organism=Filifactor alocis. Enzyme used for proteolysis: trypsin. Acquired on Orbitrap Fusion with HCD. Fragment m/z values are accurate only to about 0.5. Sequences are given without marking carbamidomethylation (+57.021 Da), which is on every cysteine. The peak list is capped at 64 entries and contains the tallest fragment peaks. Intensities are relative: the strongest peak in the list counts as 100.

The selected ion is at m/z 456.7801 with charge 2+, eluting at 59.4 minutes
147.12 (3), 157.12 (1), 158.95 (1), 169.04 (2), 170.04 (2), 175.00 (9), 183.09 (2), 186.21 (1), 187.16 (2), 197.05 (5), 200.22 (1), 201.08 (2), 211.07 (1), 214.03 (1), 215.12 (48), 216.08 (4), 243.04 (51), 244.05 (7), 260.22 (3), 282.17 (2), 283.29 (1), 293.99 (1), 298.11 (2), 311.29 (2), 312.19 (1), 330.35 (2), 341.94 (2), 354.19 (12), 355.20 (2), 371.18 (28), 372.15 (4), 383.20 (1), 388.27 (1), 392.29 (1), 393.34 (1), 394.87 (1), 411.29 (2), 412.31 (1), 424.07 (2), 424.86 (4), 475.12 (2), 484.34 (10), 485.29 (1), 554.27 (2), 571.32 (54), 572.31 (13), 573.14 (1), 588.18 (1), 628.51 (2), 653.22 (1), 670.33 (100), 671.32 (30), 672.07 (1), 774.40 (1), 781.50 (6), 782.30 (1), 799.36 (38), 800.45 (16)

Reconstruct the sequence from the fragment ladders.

A precursor at m/z 456.7801 with charge 2+ means a neutral mass of 911.546 Da.

y-ion ladder, read starting at the C-terminus, from H2O plus a proton (19.018):
y1 175.00: +155.98 = R
y3 371.18: +196.18 = perhaps P + V (order unknown)
y4 484.34: +113.16 = L/I
y5 571.32: +86.98 = S
y6 670.33: +99.01 = V
y7 799.36: +129.03 = E
The last y ion falls 113.19 short of MH+, which corresponds to L/I

Result: LEVSL[gap 196.18]R, incomplete where a mass is shown. Leu and Ile weigh the same, so both are written L.

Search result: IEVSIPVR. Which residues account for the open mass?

PV weighs 196.121, for the gap of 196.18.
The whole peptide comes to 911.544 Da, against 911.546 measured.

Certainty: confident
Assigned peaks:
175.00,y1
215.12,a2
243.04,b2
354.19,y3-NH3
355.20,y3-NH3 isotope
371.18,y3
372.15,y3 isotope
484.34,y4
485.29,y4 isotope
571.32,y5
572.31,y5 isotope
670.33,y6
671.32,y6 isotope
781.50,y7-H2O
782.30,y7-H2O isotope
799.36,y7
800.45,y7 isotope